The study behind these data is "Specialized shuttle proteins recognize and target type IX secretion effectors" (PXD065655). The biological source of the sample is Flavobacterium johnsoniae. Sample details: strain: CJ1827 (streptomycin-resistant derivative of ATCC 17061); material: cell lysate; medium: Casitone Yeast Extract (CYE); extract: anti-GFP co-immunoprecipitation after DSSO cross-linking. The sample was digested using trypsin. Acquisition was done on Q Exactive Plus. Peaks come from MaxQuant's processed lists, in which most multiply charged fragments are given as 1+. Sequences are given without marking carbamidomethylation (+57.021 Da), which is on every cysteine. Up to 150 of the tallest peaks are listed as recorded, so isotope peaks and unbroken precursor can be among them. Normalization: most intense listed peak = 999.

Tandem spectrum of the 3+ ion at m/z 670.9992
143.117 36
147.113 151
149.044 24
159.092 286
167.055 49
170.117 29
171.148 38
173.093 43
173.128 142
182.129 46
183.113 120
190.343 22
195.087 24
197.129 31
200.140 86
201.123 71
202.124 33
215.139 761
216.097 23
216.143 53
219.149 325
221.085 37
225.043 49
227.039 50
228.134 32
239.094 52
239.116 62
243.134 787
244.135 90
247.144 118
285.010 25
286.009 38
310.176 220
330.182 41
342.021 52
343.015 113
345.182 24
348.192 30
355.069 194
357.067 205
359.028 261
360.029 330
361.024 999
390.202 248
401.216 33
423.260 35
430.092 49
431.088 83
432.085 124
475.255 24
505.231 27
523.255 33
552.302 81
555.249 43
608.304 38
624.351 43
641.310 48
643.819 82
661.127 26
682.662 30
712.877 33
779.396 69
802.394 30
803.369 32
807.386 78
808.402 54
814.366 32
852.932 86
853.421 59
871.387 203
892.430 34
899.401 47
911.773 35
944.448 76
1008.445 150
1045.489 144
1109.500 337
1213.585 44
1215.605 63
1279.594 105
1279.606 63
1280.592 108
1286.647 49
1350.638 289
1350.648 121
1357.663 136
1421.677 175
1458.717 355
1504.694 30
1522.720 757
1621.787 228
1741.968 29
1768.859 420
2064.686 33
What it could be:
1. LEFVTAAGITHGM[+15.9949]DELYK | 99%
Chemical formula: C90H139N21O29S
Calculated monoisotopic mass: 2009.9768 Da
Precursor error: -0.5 ppm
Bonds covered: 14 of 17
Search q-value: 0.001
From protein: Green fluorescent protein (GFP, P42212)
Location: 221-238
Species: Aequorea victoria
Measured neutral mass: 2009.976 Da
Residues whose order the peaks leave open: L1-E2, G8-I9, M13-D14
Identified fragments: y1 147.113; int TA 173.093; int VT-CO 173.128; int VT-H2O 183.113; int HG 195.087; int VT 201.123; a2 215.139; a2 isotope 216.143; int FV-CO 219.149; int TH 239.116; b2 243.134; b2 isotope 244.135; int FV 247.144; y2 310.176; int FVT-H2O 330.182; int FVT 348.192; b3 390.202; y3 423.260; y9-CH4SO^2+ 523.255; y4 552.302; y9^2+ 555.249; y15-H2O^2+ 802.394; y7-CH4SO 807.386; y6 814.366; y7 871.387; y8-CH4SO 944.448; y8 1008.445; y9-CH4SO 1045.489; y9 1109.500; y11-CH4SO 1215.605; y11 1279.594; y11 isotope 1280.592; y12 1350.638; y13 1421.677; y14-CH4SO 1458.717; y14 1522.720; y15 1621.787; y16 1768.859